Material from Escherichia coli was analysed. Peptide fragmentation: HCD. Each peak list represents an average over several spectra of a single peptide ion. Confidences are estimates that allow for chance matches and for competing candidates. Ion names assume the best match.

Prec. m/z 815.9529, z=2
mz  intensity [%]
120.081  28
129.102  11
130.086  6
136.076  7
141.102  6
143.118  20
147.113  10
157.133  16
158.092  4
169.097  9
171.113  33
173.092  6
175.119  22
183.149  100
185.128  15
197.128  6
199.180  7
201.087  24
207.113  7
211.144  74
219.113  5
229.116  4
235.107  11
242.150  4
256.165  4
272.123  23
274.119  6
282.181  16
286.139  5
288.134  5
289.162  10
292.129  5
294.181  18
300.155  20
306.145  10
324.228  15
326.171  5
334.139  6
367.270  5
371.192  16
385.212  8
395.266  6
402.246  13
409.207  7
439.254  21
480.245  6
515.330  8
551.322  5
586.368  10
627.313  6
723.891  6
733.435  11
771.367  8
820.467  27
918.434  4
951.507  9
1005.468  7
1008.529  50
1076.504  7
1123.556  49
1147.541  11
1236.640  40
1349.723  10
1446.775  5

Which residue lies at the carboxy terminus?
The residue is arginine (R).

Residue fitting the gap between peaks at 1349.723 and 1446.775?
The difference is 97.052, which corresponds to proline (P), residue mass 97.053.

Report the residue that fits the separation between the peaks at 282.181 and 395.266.
The distance between the peaks is 113.085, which fits the residue mass of leucine or isoleucine (L/I), 113.084.

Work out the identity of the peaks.
175.119 → y1
289.162 → y2
402.246 → y3
515.330 → y4
586.368 → y5
733.435 → y6
820.467 → y7
951.507 → y8
1008.529 → y9
1123.556 → y10
1236.640 → y11
1349.723 → y12
1446.775 → y13
723.891 → y13(2+)
185.128 → b2
282.181 → b3
395.266 → b4
158.092 → y1-NH3
157.133 → a2
367.270 → a4
286.139 → internal LDG
288.134 → internal SFA-H2O
306.145 → internal SFA
324.228 → internal PLL
439.254 → internal PLLD
627.313 → internal PLLDGM
120.081 → imm. F

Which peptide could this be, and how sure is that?
LAPLLDGMSFAIINR
ID confidence: 99%

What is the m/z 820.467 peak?
m/z 820.467, ion y7, the last 7 residues (SFAIINR), charge 1+.

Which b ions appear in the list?
b2, b3 and b4.